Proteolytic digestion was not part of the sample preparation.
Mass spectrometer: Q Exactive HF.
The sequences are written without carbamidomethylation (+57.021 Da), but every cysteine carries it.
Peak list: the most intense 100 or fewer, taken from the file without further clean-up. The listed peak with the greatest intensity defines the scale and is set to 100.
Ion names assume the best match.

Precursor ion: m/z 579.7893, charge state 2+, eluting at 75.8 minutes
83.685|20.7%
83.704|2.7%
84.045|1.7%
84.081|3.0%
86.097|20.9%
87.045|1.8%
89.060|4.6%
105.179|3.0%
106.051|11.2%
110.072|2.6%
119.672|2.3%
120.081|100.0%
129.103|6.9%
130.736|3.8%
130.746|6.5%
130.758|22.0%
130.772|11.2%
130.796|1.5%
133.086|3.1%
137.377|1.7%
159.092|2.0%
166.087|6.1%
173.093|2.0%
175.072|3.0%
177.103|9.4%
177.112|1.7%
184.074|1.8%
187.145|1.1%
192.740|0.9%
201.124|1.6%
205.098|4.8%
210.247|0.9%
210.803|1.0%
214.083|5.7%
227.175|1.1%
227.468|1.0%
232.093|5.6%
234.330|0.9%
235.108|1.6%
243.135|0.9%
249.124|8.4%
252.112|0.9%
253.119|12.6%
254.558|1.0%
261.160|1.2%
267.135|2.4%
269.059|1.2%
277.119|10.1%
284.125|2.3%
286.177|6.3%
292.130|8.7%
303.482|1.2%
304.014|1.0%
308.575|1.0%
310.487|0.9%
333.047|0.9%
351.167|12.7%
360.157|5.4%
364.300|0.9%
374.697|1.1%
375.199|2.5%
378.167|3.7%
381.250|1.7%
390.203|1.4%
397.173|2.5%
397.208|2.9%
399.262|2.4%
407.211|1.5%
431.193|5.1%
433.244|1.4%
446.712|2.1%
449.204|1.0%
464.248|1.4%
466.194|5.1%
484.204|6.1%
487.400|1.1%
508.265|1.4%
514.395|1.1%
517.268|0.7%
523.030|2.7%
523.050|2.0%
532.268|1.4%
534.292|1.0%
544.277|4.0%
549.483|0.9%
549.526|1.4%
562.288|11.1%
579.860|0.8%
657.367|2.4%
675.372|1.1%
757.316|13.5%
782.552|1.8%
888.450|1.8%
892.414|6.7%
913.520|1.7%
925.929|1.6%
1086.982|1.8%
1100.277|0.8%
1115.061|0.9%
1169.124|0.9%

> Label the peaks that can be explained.
106.051 y1 +S
253.119 y2 +F
397.173 y4 +SG
484.204 y5 +S
277.119 b2 +FE
378.167 b3 +T
449.204 b4 +A
562.288 b5 +L
675.372 b6 +L
235.108 y2-H2O
292.130 y3-H2O
466.194 y5-H2O
360.157 b3-H2O
431.193 b4-H2O
544.277 b5-H2O
657.367 b6-H2O
888.450 b9-H2O
249.124 a2
534.292 a5
173.093 internal-TA
175.072 internal-SS
177.103 internal-GF-CO
201.124 internal-LS
205.098 internal-GF
214.083 internal-SSG-H2O
227.175 internal-LL
232.093 internal-SSG
286.177 internal-TAL
399.262 internal-TALL
84.045 imm(E-H2O)
86.097 imm(L/I)
120.081 imm(F)

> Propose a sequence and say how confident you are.
FETALLSSGFS 99%

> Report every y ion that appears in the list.
y1, y2, y4 and y5.